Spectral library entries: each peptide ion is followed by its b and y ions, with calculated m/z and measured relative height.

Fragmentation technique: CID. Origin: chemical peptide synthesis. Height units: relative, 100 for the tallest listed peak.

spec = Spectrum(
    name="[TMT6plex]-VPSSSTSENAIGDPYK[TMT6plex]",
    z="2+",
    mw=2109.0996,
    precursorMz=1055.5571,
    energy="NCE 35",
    m_z=[329.239,376.276,539.339,618.327,636.392,661.843,687.387,751.419,755.883,788.435,808.440,842.915,875.467,891.441,921.524,992.561,1004.510,1106.604,1118.553,1189.590,1235.647,1302.674,1322.679,1359.695,1423.727,1474.722,1510.759,1734.838,1781.875],
    h=[6,14,5,2,100,2,1,2,1,2,11,1,2,11,6,4,5,4,2,7,1,11,2,2,1,72,1,2,15],
    ann=["b1","y1","y2","y9^2","y3","y10^2","b5","y4","y12^2","b6","y5","y14^2","b7","y15^2","y6","y7","b8","y8","b9","b10","y9","b11","y10","b12","y11","b13","y12","b15","y15"]
)

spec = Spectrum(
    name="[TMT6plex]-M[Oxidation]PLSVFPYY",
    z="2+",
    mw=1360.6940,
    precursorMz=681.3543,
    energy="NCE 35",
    m_z=[345.145,377.206,442.197,587.342,589.266,674.374,773.443,775.366,920.511,985.503,1180.627],
    h=[3,4,68,4,25,2,31,2,100,3,2],
    ann=["y2","b1","y3","b3","y4","b4","b5","y6","b6","y8","b8"]
)

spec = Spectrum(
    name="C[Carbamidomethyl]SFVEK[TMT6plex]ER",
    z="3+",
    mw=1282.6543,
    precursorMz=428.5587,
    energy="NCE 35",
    m_z=[175.119,248.070,304.162,331.213,395.138,445.269,518.803,555.279,562.319],
    h=[7,9,2,9,59,34,100,5,25],
    ann=["y1","b2","y2","y3^2","b3","y5^2","y6^2","b7^2","y7^2"]
)

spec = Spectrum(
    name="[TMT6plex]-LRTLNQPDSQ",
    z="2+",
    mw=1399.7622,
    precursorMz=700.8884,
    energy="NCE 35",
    m_z=[234.108,343.254,414.269,446.188,478.298,499.355,526.824,574.247,584.338,600.403,627.854,713.487,827.530,955.589,1058.522,1167.668,1254.700],
    h=[2,1,1,8,6,2,2,1,100,4,16,1,6,14,2,2,1],
    ann=["y2","b1","b5^2","y4","b6^2","b2","b7^2","y5","b8^2","b3","b9^2","b4","b5","b6","y9","b8","b9"]
)

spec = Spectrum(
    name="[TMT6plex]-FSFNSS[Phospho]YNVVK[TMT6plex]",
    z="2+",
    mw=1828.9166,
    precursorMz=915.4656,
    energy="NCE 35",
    m_z=[376.276,377.239,464.271,475.344,509.762,574.413,610.300,611.339,688.456,725.382,812.414,851.519,979.412,1018.517,1105.549,1142.476,1219.592,1256.519,1355.587,1366.661,1453.693,1454.656],
    h=[43,11,4,14,2,7,1,6,14,14,51,100,2,4,3,3,3,4,15,2,7,25],
    ann=["y1","b1","b2","y2","y6^2","y3","y8^2","b3","y4","b4","b5","y5","b6","y6","y7","b7","y8","b8","b9","y9","y10","b10"]
)

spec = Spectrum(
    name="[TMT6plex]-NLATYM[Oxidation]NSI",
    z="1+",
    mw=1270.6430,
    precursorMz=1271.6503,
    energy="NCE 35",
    m_z=[457.297,528.334,629.382,643.276,744.323,792.445,815.360,928.444,939.481,1053.524,1140.556],
    h=[29,53,61,1,2,100,3,7,52,54,81],
    ann=["b2","b3","b4","y5","y6","b5","y7","y8","b6","b7","b8"]
)

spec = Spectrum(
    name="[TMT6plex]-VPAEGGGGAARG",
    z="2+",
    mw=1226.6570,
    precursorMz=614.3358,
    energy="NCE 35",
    m_z=[301.654,329.239,450.220,497.328,545.279,576.820,602.300,626.371,731.343,797.435,802.380,899.433,925.494],
    h=[21,36,3,2,2,11,15,8,3,2,2,100,1],
    ann=["y8^2","b1","y11^2","b3","y7","b11^2","y8","b4","y9","b7","y10","y11","b9"]
)

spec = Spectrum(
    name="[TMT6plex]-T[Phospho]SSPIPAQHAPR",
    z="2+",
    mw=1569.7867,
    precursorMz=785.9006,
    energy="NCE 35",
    m_z=[272.172,343.209,388.712,411.184,480.268,493.780,498.216,537.296,580.812,585.248,608.326,614.800,650.318,679.363,682.301,698.845,776.416,795.385,889.500,892.438,963.475,986.553,1073.585,1091.534,1160.617,1228.593,1299.630,1396.682],
    h=[7,9,3,15,12,2,6,2,1,17,12,4,6,12,4,3,100,16,4,1,10,85,28,11,48,9,21,1],
    ann=["y2","y3","y7^2","b1","y4","y9^2","b2","y10^2","y11^2","b3","y5","b9^2","b10^2","y6","b4","b11^2","y7","b5","y8","b6","b7","y9","y10","b8","y11","b9","b10","b11"]
)

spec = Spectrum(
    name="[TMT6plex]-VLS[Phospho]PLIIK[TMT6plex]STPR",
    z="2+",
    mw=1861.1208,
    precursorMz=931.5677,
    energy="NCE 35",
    m_z=[272.172,329.239,373.219,442.323,460.251,465.800,522.342,609.321,627.411,701.946,706.374,710.910,745.462,767.452,795.985,817.509,819.458,844.512,1043.677,1045.626,1156.761,1253.814,1402.884,1420.813,1533.897,1590.964,1688.016],
    h=[3,11,3,14,7,1,2,3,7,7,4,4,6,9,52,15,9,17,14,5,3,100,6,4,6,2,3],
    ann=["y2","b1","y3","b2","y4","y6^2","y7^2","b3","y9^2","b8^2","b4","y10^2","b9^2","y11^2","b10^2","y5","b5","b11^2","y7","b7","y8","y9","b8","y10","y11","b10","b11"]
)

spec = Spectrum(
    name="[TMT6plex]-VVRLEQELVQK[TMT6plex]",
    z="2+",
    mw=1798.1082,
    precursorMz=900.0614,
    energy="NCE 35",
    m_z=[329.239,376.276,413.771,428.307,487.298,504.334,542.322,584.408,598.864,603.403,608.361,648.398,686.411,697.492,712.427,716.487,735.946,826.535,845.529,954.593,973.588,1083.636,1102.631,1196.720,1215.715,1295.788,1371.816,1423.847,1470.884],
    h=[18,89,5,17,29,89,27,35,23,35,2,11,12,17,30,89,14,100,32,20,77,79,21,33,42,74,8,59,12],
    ann=["b1","y1","b5^2","b2","y6^2","y2","b7^2","b3","b8^2","y3","y8^2","b9^2","y9^2","b4","b10^2","y4","y10^2","b5","y5","b6","y6","b7","y7","b8","y8","b9","y9","b10","y10"]
)

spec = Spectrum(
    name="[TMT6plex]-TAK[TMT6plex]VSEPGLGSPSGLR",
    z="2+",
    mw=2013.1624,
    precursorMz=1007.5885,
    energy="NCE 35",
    m_z=[331.218,402.255,529.309,614.869,616.341,671.411,673.363,699.922,743.438,759.513,786.447,791.964,806.965,835.480,842.483,843.468,858.581,863.991,920.533,940.521,945.613,1069.564,1074.656,1156.596,1228.730,1255.664,1341.814,1398.836,1485.868,1582.921,1612.922,1683.959,1840.058],
    h=[2,3,7,2,3,1,9,3,4,19,3,4,8,3,12,3,19,5,15,100,13,6,71,26,5,18,7,4,10,1,5,6,8],
    ann=["b1","b2","y5","b8^2","y6","b9^2","y7","b10^2","b11^2","b3","y8","b12^2","y14^2","b13^2","y15^2","y9","b4","b14^2","b15^2","y10","b5","y11","b6","y12","b8","y13","b9","b10","b11","b12","y14","y15","b15"]
)

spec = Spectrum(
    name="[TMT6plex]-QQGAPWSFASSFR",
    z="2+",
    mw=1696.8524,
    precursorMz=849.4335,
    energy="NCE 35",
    m_z=[322.187,357.682,358.229,409.219,486.287,496.251,542.764,543.309,567.289,614.346,711.399,714.357,801.389,897.478,984.510,987.468,1084.521,1131.578,1155.558,1202.616,1212.580,1289.648,1340.638,1376.680,1523.748],
    h=[3,2,33,3,29,6,1,45,8,91,3,10,15,16,13,5,100,11,11,13,35,6,28,4,8],
    ann=["y2","y6^2","b1","y3","b2","y4","y9^2","b3","y5","b4","b5","y6","y7","b6","b7","y8","y9","b8","y10","b9","y11","b10","y12","b11","b12"]
)

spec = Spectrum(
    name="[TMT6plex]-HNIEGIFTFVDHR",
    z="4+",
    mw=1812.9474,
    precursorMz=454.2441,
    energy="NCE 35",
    m_z=[156.593,175.119,176.096,184.118,214.106,241.140,263.640,297.682,312.178,337.174,345.519,362.203,367.229,387.698,390.714,427.205,445.235,461.233,481.272,483.249,517.775,520.790,526.273,546.285,547.286,571.314,594.356,610.807,644.848,667.349,673.342,723.399,724.370,751.896,774.389,780.420,893.504,921.458],
    h=[5,3,1,2,3,28,15,38,38,16,1,34,20,12,23,41,22,5,20,3,4,31,42,34,38,39,4,100,5,9,21,1,3,7,7,4,5,2],
    ann=["y2^2","y1","y4^3","b1^2","y3^2","b2^2","y4^2","b3^2","y2","y5^2","y8^3","b4^2","b1","y6^2","b5^2","y3","y11^3","y7^2","b2","y12^3","y8^2","b7^2","y4","y9^2","b12^3","b8^2","b3","y10^2","b9^2","y11^2","y5","b4","y12^2","b11^2","y6","b5","b6","y7"]
)